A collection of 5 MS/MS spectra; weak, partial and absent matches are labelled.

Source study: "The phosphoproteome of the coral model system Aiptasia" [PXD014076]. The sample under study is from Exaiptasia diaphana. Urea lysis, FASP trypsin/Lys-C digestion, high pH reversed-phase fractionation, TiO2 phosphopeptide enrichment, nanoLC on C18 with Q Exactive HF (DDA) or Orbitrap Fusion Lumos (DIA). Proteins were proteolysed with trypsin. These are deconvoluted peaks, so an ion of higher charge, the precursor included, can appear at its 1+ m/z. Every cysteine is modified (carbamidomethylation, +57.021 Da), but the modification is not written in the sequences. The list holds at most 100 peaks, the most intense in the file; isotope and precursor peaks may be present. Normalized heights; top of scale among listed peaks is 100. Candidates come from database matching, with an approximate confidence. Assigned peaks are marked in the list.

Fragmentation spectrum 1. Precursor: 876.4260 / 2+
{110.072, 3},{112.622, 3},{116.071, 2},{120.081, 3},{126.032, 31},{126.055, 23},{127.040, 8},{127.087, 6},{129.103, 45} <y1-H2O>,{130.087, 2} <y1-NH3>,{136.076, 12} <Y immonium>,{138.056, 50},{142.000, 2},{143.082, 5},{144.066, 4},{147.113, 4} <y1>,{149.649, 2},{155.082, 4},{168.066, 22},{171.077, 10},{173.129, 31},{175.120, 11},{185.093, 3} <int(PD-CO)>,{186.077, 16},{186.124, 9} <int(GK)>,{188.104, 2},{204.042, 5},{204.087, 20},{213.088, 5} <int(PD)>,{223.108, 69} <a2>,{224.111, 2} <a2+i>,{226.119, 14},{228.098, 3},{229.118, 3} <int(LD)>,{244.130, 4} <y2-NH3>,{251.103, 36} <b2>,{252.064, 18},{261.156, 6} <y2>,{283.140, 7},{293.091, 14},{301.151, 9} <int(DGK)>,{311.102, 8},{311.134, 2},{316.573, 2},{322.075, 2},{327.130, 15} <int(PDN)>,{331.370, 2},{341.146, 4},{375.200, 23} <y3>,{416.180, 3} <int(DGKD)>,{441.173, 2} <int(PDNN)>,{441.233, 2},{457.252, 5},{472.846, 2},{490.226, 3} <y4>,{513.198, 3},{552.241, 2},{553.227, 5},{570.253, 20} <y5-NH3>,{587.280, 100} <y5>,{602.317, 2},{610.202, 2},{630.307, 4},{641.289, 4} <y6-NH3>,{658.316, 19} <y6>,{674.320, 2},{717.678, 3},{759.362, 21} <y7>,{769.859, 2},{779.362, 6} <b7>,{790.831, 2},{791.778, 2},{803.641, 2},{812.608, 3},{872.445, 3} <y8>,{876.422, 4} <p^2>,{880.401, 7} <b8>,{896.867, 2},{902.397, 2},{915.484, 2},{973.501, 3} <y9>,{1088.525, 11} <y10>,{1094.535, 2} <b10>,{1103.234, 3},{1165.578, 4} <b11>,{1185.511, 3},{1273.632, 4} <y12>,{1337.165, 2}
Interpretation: SYLDGKDTITAPDNNK (confidence 0.99)
Chemical formula: C74H118N20O29
Calculated monoisotopic mass: 1750.8374 Da
Protein: Uncharacterized protein (A0A913XDD7)
Protein positions: 435-450
Precursor neutral mass: 1750.837 Da

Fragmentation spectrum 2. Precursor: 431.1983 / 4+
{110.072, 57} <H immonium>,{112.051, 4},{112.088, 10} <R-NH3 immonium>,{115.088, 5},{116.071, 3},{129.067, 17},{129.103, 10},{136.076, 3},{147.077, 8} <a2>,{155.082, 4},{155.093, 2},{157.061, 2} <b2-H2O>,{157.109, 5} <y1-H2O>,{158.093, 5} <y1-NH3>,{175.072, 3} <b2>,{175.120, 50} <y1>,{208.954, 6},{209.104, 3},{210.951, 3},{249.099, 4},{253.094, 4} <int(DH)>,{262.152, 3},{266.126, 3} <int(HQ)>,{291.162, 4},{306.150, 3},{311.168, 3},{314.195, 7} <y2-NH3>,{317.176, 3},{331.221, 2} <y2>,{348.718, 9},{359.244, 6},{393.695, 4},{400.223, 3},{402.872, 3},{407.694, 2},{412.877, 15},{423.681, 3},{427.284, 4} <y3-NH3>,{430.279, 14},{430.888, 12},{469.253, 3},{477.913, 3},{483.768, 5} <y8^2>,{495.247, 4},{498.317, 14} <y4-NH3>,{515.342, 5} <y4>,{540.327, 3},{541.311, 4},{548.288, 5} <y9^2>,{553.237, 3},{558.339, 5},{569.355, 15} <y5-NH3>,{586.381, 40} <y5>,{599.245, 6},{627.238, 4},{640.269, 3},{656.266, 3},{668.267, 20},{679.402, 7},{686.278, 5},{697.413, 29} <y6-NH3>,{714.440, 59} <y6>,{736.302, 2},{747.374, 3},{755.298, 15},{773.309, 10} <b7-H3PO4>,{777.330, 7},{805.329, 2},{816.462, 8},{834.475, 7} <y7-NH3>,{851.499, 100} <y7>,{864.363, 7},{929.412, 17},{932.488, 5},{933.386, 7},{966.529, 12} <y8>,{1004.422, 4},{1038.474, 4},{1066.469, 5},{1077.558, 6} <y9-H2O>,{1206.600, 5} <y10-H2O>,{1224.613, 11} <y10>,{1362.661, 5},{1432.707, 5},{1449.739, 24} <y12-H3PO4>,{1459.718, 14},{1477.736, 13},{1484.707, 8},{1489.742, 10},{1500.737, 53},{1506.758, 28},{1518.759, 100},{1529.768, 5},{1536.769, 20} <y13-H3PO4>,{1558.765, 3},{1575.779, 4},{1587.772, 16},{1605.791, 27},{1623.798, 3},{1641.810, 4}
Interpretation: SSS[+79.9663]REEDHQAAIRR (confidence 0.70) / SS[+79.9663]SREEDHQAAIRR (confidence 0.15) / S[+79.9663]SSREEDHQAAIRR (confidence 0.15)
Protein: E3 ubiquitin-protein ligase UNKL (A0A913X8F1)
Protein positions: 384-397
Precursor neutral mass: 1720.764 Da

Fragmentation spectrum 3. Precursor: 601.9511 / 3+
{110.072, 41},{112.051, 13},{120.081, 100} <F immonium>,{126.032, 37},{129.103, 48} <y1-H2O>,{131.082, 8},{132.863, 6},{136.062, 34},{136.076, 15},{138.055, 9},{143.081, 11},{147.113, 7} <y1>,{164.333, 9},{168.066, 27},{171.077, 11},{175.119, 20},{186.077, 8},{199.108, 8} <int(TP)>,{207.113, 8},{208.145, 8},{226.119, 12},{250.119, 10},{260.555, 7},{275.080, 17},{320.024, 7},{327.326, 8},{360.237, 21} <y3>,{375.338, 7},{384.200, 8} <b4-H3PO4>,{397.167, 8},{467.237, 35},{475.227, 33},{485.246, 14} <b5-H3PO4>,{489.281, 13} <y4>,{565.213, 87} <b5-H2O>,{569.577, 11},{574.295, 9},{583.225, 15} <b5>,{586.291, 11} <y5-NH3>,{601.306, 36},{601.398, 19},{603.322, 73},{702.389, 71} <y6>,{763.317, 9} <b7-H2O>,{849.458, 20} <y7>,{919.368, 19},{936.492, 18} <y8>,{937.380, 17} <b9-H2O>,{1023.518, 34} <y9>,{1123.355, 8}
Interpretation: RSS[+79.9663]ATPTSSFVNEGRK (confidence 0.45) / RS[+79.9663]SATPTSSFVNEGRK (confidence 0.45)
Protein: Uncharacterized protein (A0A913X194)
Protein positions: 965-980
Precursor neutral mass: 1802.831 Da

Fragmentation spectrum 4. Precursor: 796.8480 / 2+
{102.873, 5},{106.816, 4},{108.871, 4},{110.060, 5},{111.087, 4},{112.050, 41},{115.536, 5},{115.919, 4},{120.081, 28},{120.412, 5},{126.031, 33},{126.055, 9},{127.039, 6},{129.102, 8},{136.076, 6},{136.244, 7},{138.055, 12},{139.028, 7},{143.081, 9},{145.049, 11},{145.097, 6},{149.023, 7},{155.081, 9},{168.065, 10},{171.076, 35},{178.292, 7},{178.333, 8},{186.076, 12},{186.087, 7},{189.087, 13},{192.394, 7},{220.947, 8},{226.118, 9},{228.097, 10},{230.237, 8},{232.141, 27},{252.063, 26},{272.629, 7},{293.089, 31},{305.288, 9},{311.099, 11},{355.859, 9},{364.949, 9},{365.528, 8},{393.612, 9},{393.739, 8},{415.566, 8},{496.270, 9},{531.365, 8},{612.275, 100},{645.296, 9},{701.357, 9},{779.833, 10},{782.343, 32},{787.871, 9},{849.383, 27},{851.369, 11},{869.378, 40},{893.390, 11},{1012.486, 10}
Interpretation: no peptide assigned
Precursor neutral mass: 1591.681 Da

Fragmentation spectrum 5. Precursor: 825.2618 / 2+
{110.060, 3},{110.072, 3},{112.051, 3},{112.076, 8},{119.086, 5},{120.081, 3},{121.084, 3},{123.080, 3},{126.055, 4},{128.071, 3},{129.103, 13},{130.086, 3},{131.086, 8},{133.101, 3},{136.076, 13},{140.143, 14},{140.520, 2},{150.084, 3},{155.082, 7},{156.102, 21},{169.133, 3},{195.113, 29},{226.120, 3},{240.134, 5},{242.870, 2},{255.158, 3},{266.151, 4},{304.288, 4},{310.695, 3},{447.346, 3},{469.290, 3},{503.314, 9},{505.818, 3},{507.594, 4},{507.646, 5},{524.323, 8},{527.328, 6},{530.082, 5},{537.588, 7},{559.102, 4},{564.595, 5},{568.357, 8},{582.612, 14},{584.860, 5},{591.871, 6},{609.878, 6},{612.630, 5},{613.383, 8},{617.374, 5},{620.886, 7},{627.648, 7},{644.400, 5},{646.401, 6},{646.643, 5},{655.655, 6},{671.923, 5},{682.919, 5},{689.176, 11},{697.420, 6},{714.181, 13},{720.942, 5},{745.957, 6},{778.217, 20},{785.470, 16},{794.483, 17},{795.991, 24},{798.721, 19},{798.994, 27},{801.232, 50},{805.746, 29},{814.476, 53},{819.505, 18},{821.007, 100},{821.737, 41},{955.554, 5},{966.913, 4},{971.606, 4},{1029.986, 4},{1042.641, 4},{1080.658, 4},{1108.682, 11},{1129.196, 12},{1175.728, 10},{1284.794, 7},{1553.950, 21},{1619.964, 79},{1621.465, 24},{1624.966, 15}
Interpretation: not identified
Precursor neutral mass: 1648.509 Da